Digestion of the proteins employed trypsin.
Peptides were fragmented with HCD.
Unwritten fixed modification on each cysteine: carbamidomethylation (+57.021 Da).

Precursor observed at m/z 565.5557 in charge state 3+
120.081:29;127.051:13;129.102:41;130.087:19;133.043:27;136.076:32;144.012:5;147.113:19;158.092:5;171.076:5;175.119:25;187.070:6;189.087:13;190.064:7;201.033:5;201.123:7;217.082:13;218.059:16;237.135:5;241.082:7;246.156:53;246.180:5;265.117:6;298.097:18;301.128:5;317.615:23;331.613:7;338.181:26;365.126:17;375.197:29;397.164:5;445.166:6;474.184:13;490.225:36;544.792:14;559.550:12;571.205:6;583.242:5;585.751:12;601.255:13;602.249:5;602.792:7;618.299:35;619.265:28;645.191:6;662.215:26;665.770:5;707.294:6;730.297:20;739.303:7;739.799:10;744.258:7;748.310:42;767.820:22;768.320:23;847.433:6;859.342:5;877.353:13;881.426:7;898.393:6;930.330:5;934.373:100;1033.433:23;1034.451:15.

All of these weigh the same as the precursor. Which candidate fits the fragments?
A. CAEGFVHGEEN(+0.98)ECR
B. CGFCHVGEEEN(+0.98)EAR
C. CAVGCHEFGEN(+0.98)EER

Option B: CGFCHVGEEEN(+0.98)EAR. The number of matched b and y ions is 2 for A, 18 for B and 2 for C.

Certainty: 0.99
Fragment ions: [(120.081, "F immonium"), (133.043, "a(1)"), (158.092, "y(1)-NH3"), (175.119, "y(1)"), (187.070, "internal GE"), (190.064, "a(2)"), (218.059, "b(2)"), (237.135, "internal HV"), (246.156, "y(2)"), (298.097, "internal CH"), (301.128, "y(5)-H2O 2+"), (331.613, "b(5) 2+"), (365.126, "b(3)"), (375.197, "y(3)"), (397.164, "internal CHV"), (445.166, "internal FCH"), (474.184, "b(8) 2+"), (490.225, "y(4)"), (559.550, "prec-H2O 3+"), (585.751, "y(10) 2+"), (601.255, "y(5)-H2O"), (619.265, "y(5)"), (662.215, "b(5)"), (665.770, "y(11) 2+"), (730.297, "y(6)-H2O"), (739.303, "y(12) 2+"), (739.799, "y(12) 2+ isotope"), (748.310, "y(6)"), (767.820, "y(13) 2+"), (768.320, "y(13) 2+ isotope"), (859.342, "y(7)-H2O"), (877.353, "y(7)"), (934.373, "y(8)"), (1033.433, "y(9)")]